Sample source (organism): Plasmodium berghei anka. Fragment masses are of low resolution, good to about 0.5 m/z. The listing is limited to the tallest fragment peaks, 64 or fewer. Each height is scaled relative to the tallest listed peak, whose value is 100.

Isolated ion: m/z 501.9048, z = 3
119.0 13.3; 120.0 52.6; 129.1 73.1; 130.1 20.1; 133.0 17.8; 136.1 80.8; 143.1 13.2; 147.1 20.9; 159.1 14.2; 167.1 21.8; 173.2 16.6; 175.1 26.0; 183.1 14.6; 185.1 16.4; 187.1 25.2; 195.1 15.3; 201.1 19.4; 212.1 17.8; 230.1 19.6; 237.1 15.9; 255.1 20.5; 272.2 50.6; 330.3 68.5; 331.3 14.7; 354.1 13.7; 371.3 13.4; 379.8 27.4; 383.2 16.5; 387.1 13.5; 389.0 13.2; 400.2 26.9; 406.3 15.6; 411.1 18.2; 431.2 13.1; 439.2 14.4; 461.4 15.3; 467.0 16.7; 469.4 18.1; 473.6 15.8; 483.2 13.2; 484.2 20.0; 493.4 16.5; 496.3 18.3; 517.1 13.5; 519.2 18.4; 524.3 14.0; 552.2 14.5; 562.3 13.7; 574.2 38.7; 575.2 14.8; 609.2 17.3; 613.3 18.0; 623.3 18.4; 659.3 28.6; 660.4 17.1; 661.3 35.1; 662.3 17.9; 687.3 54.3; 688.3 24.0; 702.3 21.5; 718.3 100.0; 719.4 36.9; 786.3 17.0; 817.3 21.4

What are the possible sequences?
1. YTDHGIVGC(+57.02)TQPR, probability 0.99

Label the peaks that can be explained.
mz,ion
136.1,immonium Y
175.1,y1
237.1,a2
255.1,y2-17
272.2,y2
400.2,y3
483.2,y4-18
484.2,y4-17
493.4,b9-18^2
517.1,b4
574.2,b5
575.2,b5+i
661.3,y5
662.3,y5+i
687.3,b6
688.3,b6+i
718.3,y6
719.4,y6+i
786.3,b7
817.3,y7

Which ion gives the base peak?
The peak at m/z 718.3 comes from y6, that is, the last 6 residues (GCTQPR), charge 1+.

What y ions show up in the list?
y1, y2, y3, y5, y6 and y7.